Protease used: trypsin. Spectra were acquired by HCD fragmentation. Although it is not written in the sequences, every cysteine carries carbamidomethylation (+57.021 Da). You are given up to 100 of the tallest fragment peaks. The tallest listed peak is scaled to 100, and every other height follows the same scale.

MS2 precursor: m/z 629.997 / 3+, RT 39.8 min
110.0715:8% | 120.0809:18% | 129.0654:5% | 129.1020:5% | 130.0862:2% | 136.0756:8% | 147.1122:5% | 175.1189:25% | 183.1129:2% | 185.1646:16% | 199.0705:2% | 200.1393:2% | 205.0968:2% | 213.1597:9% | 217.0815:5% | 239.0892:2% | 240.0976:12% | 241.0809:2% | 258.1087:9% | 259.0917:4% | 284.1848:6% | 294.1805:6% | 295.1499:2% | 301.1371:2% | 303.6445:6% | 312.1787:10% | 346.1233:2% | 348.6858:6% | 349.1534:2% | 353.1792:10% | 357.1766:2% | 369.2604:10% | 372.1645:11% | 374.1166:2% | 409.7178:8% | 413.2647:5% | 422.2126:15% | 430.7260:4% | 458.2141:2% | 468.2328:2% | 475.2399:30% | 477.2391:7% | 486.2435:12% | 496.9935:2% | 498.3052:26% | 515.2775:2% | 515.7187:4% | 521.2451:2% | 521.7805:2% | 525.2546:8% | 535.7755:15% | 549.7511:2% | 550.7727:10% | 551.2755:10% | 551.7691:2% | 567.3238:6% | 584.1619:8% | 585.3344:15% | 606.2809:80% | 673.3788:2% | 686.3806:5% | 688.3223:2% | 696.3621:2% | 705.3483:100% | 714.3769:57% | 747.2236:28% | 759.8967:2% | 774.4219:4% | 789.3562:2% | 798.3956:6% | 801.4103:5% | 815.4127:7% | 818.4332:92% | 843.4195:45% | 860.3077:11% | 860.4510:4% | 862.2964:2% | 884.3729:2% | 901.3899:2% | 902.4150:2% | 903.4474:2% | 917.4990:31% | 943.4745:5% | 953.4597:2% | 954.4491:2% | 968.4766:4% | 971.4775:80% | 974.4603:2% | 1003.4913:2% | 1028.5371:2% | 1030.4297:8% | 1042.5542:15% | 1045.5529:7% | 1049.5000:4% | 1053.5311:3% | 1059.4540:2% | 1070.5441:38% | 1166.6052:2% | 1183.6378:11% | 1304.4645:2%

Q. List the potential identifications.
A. RVLESEEQVLVMYHR (confidence 99%)

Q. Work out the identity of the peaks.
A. 110.07 -> imm H, 120.08 -> b2-NH3(2+), 136.08 -> imm Y, 175.12 -> y1, 185.16 -> VL-CO internal, 199.07 -> ES-H2O internal, 213.16 -> VL internal, 217.08 -> ES internal, 240.10 -> EQ-H2O internal, 241.08 -> EE-H2O internal, 258.11 -> EQ internal, 259.09 -> EE internal, 295.15 -> y2-NH3, 303.64 -> y4(2+), 312.18 -> y2, 346.12 -> ESE internal, 348.69 -> b6-H2O(2+), 353.18 -> y5(2+), 357.18 -> EQV internal, 369.26 -> b3, 409.72 -> y6(2+), 422.21 -> b7(2+), 458.21 -> y3-NH3, 475.24 -> y3, 477.24 -> b8-H2O(2+), 486.24 -> b8(2+), 498.31 -> b4, 535.78 -> b9(2+), 567.32 -> b5-H2O, 585.33 -> b5, 606.28 -> y4, 686.38 -> a6, 688.32 -> y5-NH3, 696.36 -> b6-H2O, 705.35 -> y5, 714.38 -> b6, 801.41 -> y6-NH3, 818.43 -> y6, 843.42 -> b7, 917.50 -> y7, 953.46 -> b8-H2O, 954.45 -> b8-NH3, 971.48 -> b8, 1028.54 -> y8-NH3, 1042.55 -> a9, 1045.55 -> y8, 1053.53 -> b9-NH3, 1070.54 -> b9, 1166.61 -> b10-NH3, 1183.64 -> b10